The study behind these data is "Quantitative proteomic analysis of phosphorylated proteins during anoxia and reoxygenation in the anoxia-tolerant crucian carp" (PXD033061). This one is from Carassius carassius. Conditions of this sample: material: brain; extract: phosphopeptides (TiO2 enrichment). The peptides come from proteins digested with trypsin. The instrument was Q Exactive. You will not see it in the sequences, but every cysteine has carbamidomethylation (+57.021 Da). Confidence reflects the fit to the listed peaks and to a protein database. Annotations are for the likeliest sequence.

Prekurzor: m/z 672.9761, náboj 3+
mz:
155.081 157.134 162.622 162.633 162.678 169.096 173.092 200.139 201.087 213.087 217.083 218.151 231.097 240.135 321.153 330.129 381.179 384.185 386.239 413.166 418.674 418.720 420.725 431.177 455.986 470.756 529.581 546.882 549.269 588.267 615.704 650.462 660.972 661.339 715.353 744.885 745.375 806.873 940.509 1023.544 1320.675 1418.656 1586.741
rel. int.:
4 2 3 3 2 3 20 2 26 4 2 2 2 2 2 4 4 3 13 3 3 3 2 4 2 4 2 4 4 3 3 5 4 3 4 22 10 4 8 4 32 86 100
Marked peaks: 218.151 = y_2 +AK; 386.239 = y_4 +PA; 940.509 = y_9; 470.756 = y_9^2+; 1418.656 = y_13; 1586.741 = y_15 +PA; 201.087 = b_2 +AE; 330.129 = b_3 +E; 431.177 = b_4 +T; 200.139 = y_2-H2O; 1023.544 = y_10-H3PO4; 1320.675 = y_13-H3PO4; 744.885 = y_15-H3PO4^2+; 413.166 = b_4-H2O; 173.092 = a_2; 169.096 = internal PA; 213.087 = internal ET-H2O; 231.097 = internal ET; 240.135 = internal APA
Putative peptide: AEETPAPAET[Phospho]PKAEEPAAK
Reliability: firm
Formula: C83H134N21O35P | Explained intensity: 81% | Cleavages seen: 7 of 18 | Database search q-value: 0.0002 | Neutral mass: 2015.906 Da | Stretches of unproven order: A1-E2, P5-A6, P7-T10, P11-E15, P16-A17, A18-K19